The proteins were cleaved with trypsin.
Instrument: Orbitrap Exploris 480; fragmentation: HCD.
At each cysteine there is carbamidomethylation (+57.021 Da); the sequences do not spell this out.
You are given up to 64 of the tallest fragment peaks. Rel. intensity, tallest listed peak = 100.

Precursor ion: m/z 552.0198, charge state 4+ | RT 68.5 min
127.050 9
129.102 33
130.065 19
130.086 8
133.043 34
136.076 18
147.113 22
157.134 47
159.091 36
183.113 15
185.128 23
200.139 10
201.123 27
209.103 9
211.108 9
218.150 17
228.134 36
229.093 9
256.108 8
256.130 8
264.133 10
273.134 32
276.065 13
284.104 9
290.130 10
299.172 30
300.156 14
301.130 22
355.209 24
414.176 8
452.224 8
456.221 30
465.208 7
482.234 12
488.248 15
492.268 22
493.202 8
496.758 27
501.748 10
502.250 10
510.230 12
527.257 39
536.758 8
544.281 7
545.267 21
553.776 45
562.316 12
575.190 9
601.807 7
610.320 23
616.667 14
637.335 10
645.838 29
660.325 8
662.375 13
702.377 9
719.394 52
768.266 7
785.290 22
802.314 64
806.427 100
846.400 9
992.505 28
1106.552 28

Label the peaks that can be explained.
147.113: y1 | 218.150: y2 | 355.209: y3 | 492.268: y4 | 662.375: y6 | 719.394: y7 | 806.427: y8 | 992.505: y9 | 496.758: y9++ | 1106.552: y10 | 553.776: y10++ | 610.320: y11++ | 645.838: y12++ | 702.377: y13++ | 228.134: b2 | 456.221: b4 | 527.257: b5 | 802.314: b7 | 129.102: y1-H2O | 130.086: y1-NH3 | 201.123: y2-NH3 | 488.248: y9-NH3++ | 545.267: y10-NH3++ | 601.807: y11-NH3++ | 211.108: b2-NH3 | 510.230: b5-NH3 | 785.290: b7-NH3 | 200.139: a2 | 157.134: internal IA-CO | 185.128: internal IA | 209.103: internal HA | 229.093: internal NN | 273.134: internal NW-CO | 276.065: internal CD | 299.172: internal AIN | 300.156: internal DIA | 301.130: internal NW | 414.176: internal NNNA | 133.043: immonium C(cam) | 159.091: immonium W

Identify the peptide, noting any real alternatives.
LNNNACDIAINWSGGLHHAK - very high

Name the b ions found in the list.
b2, b4, b5 and b7.

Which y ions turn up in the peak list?
y1, y2, y3, y4, y6, y7, y8, y9, y10, y11, y12 and y13.

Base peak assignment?
The signal at m/z 806.427 corresponds to y8, namely the last 8 residues (SGGLHHAK), charge 1+.